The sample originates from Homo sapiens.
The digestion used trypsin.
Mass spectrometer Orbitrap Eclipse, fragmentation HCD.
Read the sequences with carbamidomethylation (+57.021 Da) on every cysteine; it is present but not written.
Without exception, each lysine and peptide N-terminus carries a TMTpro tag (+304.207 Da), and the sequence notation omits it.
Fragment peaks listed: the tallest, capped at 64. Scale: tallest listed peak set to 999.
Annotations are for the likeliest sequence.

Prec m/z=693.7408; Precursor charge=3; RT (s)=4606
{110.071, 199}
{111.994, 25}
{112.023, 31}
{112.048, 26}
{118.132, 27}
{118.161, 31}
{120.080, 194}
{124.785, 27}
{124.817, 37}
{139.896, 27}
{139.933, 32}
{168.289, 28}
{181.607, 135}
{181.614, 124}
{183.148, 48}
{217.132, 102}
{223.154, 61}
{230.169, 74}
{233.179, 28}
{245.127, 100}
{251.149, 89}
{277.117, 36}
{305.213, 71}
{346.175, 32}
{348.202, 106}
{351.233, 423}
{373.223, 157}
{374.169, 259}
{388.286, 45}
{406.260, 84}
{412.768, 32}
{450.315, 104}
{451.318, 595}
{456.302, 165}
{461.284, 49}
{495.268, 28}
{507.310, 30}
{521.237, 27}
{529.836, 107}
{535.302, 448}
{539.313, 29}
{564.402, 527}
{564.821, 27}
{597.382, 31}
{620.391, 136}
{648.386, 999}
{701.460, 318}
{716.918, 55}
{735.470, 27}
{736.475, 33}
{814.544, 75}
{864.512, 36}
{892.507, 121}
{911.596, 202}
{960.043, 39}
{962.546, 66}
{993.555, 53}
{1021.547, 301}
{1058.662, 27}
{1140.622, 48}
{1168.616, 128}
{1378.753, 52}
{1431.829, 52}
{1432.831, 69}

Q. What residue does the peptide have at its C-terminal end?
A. Lysine, i.e. K.

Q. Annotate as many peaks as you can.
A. 451.318 y1 | 564.402 y2 | 701.460 y3 | 351.233 y3^2 | 814.544 y4 | 911.596 y5 | 456.302 y5^2 | 1058.662 y6 | 529.836 y6^2 | 1431.829 y9 | 406.260 b1 | 535.302 b2 | 648.386 b3 | 892.507 b5 | 1021.547 b6 | 1168.616 b7 | 1378.753 b9 | 507.310 a2 | 620.391 a3 | 864.512 a5 | 993.555 a6 | 1140.622 a7 | 217.132 int(PF-CO) | 223.154 int(LH-CO) | 245.127 int(PF) | 251.149 int(LH) | 277.117 int(FE) | 348.202 int(PLH) | 374.169 int(PFE) | 461.284 int(PLHL) | 495.268 int(FPLH) | 521.237 int(PFEF) | 110.071 Imm-H | 120.080 Imm-F | 305.213 tag ion | 1432.831 y9 M+1

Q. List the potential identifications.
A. TEIPFEFPLHLK, probability 99%

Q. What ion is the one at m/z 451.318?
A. m/z 451.318: y1, the last residue (K), charge 1+.